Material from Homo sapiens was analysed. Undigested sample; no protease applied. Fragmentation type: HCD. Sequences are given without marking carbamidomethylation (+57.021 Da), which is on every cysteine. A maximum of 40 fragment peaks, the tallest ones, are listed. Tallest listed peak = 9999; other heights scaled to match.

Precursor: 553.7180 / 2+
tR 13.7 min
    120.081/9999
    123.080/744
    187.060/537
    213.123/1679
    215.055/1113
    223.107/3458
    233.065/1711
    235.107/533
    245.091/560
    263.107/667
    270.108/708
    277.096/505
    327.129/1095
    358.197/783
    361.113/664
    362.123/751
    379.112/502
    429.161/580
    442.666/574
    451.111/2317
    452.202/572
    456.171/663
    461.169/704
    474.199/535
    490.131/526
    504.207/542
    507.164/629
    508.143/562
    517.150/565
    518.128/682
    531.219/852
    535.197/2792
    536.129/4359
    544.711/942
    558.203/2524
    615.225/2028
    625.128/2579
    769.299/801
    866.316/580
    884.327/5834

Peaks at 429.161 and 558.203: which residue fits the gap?
A gap of 129.042 fits glutamate (E), residue mass 129.043.

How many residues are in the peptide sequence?
Residue count: 11.

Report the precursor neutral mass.
1105.421 Da, calculated as (m/z − 1.00728) × 2.

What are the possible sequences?
DPSEEGPGDFG
Estimated confidence: 98%
Other candidates: n/a

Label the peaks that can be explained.
ion	m/z
F immonium	120.081
b9	884.327
y2	223.107
b5	558.203
b6	615.225
int(GPGD)	327.129
precursor-18^2	544.711
y6-18	531.219
b8	769.299
int(PGD)	270.108
int(DF)	263.107
b4	429.161
b9-18	866.316
y5-18	474.199
int(DF-28)	235.107

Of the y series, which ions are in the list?
y2.